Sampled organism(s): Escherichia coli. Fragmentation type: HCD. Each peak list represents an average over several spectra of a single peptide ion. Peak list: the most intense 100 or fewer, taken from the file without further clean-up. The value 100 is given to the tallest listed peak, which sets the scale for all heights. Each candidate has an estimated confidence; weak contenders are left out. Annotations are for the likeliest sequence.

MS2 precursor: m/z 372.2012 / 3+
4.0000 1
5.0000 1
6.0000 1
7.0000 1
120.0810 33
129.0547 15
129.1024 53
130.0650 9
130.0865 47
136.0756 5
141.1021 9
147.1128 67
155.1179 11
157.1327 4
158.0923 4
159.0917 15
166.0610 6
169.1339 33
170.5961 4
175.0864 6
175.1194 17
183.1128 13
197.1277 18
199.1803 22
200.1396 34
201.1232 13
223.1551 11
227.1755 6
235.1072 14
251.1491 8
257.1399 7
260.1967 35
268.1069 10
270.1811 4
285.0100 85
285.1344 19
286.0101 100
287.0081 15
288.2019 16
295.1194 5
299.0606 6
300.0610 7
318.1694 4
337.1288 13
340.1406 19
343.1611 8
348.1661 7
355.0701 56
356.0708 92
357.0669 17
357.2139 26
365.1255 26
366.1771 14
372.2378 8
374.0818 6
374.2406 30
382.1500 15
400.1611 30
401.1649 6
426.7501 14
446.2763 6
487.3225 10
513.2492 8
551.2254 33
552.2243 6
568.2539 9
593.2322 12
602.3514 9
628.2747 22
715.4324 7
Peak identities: 147.1128 y1, 260.1967 y2, 374.2406 y3, 487.3225 y4, 602.3514 y5, 715.4324 y6, 426.7501 y7++, 400.1611 b3, 513.2492 b4, 628.2747 b5, 129.1024 y1-H2O, 130.0865 y1-NH3, 357.2139 y3-NH3, 382.1500 b3-H2O, 235.1072 a2, 343.1611 DIN internal, 366.1771 HID internal, 120.0810 immonium F, 401.1649 b3 13C
Rank 1: DFHIDINIK 0.99
Modifications: none | Formula: C51H79N13O15 | Calculated monoisotopic mass: 1113.5819 Da | Matched intensity: 35% | From protein: Oxidoreductase UcpA (ucpA, P37440) | Residues: 107-115 | Species: Escherichia coli | Order not fixed by the main ion series: D1-F2